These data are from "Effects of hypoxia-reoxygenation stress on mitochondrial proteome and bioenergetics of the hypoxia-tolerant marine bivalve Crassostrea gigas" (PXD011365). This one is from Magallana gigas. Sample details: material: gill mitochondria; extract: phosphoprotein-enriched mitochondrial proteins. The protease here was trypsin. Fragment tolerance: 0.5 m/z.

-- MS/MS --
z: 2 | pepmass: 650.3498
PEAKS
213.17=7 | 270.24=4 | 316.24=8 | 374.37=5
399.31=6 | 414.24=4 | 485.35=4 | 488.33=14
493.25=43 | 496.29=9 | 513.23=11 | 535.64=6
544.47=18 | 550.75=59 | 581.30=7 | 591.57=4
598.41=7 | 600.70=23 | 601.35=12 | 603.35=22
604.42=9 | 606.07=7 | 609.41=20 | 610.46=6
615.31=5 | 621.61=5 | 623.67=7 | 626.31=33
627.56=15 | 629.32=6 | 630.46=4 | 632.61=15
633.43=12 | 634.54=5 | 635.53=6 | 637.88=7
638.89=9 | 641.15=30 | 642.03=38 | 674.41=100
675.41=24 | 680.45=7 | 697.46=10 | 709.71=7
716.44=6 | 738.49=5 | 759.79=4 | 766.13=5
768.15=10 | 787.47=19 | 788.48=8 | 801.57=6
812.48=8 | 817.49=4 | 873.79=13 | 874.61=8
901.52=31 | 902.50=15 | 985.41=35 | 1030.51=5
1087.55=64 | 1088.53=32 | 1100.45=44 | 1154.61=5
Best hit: VLGENIADNGGLK
Confidence in the match: 99%
Modified residues: none
Chemical formula: C55H94N16O20
Monoisotopic mass: 1298.6830 Da
Intensity explained: 56%
Bond coverage: 9 of 12
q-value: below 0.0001
Stretches of unproven order: G10-K13
Annotated peaks:
| m/z | ion |
|---|---|
| 213.17 | b2 |
| 270.24 | b3 |
| 374.37 | y4 |
| 399.31 | b4 |
| 485.35 | a5 |
| 488.33 | y5 |
| 496.29 | b5-NH3 |
| 513.23 | b5 |
| 544.47 | y11++ |
| 598.41 | a6 |
| 600.70 | y12++ |
| 603.35 | y6 |
| 604.42 | y6 isotope |
| 609.41 | b6-NH3 |
| 610.46 | b6-NH3 isotope |
| 626.31 | b6 |
| 641.15 | prec-H2O++ |
| 674.41 | y7 |
| 675.41 | y7 isotope |
| 680.45 | b7-NH3 |
| 697.46 | b7 |
| 787.47 | y8 |
| 788.48 | y8 isotope |
| 812.48 | b8 |
| 901.52 | y9 |
| 902.50 | y9 isotope |
| 1030.51 | y10 |
| 1087.55 | y11 |
| 1088.53 | y11 isotope |